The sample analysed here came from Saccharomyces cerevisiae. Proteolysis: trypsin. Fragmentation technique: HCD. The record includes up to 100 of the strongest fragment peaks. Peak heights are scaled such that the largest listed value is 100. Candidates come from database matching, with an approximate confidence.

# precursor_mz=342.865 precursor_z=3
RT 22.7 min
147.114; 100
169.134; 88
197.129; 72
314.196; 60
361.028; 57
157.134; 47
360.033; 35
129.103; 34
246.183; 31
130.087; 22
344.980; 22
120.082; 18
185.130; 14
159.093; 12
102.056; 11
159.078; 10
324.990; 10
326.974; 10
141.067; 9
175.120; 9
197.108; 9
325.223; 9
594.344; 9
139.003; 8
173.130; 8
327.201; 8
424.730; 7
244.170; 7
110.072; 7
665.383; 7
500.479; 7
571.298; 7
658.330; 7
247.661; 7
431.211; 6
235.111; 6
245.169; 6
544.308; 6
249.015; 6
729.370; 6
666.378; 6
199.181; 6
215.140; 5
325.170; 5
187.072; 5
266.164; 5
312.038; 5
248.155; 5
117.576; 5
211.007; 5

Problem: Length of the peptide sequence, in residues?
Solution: 9 residues.

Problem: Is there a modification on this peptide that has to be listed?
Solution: Affirmative: oxidation on M7.

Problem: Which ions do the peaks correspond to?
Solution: 147.114 y1 +K, 431.211 y3 +M[Oxidation]H, 658.330 y5 +NL, 729.370 y6 +A, 185.130 b2 +AI, 129.103 y1-18, 130.087 y1-17, 266.164 y2-18, 157.134 a2, 110.072 imm. H

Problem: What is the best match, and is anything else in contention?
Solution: AILANLM[Oxidation]HK
ID confidence: 98%

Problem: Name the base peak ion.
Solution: m/z 147.114 is y1: the last residue (K), charge 1+.